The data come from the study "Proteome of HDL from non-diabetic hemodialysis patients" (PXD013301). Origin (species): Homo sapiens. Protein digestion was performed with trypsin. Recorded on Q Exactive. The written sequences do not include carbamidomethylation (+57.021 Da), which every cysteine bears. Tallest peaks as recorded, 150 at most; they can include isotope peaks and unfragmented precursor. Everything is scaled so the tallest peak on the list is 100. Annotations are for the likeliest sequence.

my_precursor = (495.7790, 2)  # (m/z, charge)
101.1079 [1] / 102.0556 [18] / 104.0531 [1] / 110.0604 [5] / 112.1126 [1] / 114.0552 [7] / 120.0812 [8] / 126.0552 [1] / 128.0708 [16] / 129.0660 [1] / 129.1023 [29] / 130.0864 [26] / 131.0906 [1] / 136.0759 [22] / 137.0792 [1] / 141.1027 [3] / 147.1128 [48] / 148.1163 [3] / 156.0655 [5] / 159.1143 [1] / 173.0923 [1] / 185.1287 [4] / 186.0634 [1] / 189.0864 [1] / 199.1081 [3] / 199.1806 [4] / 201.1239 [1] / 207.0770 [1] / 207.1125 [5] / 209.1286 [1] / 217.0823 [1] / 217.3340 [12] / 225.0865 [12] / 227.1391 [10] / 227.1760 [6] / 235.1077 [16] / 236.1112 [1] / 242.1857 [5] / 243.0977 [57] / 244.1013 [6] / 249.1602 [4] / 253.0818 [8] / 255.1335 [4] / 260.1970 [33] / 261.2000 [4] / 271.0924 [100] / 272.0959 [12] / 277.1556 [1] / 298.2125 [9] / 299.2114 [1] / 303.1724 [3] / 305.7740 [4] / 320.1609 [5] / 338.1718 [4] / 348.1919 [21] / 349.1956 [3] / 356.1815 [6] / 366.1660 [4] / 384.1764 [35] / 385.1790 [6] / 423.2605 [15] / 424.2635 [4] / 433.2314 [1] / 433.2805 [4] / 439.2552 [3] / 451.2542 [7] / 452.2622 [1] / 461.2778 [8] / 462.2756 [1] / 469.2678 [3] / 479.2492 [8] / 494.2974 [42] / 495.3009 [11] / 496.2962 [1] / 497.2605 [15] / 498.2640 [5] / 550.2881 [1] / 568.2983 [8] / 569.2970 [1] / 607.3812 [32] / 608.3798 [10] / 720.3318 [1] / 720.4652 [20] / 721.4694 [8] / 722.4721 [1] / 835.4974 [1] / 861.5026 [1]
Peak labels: 147.1128 (y1); 260.1970 (y2); 423.2605 (y3); 607.3812 (y5); 720.4652 (y6); 835.4974 (y7); 156.0655 (b1); 271.0924 (b2); 384.1764 (b3); 568.2983 (b5); 129.1023 (y1-18); 130.0864 (y1-17); 242.1857 (y2-18); 253.0818 (b2-18); 366.1660 (b3-18); 479.2492 (b4-18); 550.2881 (b5-18); 128.0708 (a1); 243.0977 (a2); 356.1815 (a3); 185.1287 (int IA); 199.1806 (int LI-28); 207.1125 (int AY-28); 227.1760 (int LI); 235.1077 (int AY); 249.1602 (int YL-28); 277.1556 (int YL); 298.2125 (int LIA); 348.1919 (int IAY); 461.2778 (int LIAY); 101.1079 (immonium K); 102.0556 (immonium E); 136.0759 (immonium Y); 131.0906 (y1-17 iso1); 137.0792 (immonium Y iso1); 148.1163 (y1 iso1); 236.1112 (int AY iso1); 244.1013 (a2 iso1); 261.2000 (y2 iso1); 272.0959 (b2 iso1); 349.1956 (int IAY iso1); 385.1790 (b3 iso1); 424.2635 (y3 iso1); 569.2970 (b5 iso1); 608.3798 (y5 iso1); 721.4694 (y6 iso1); 722.4721 (y6 iso2)
Leading candidate: (+26)-EDLIAYLK
Assignment confidence: fairly high
Competing matches: n/a
Mods: an acetaldehyde adduct on the N-terminus | Calculated mass: 989.5433 Da | Share of listed intensity explained: 77% | Bonds covered: 6 of 7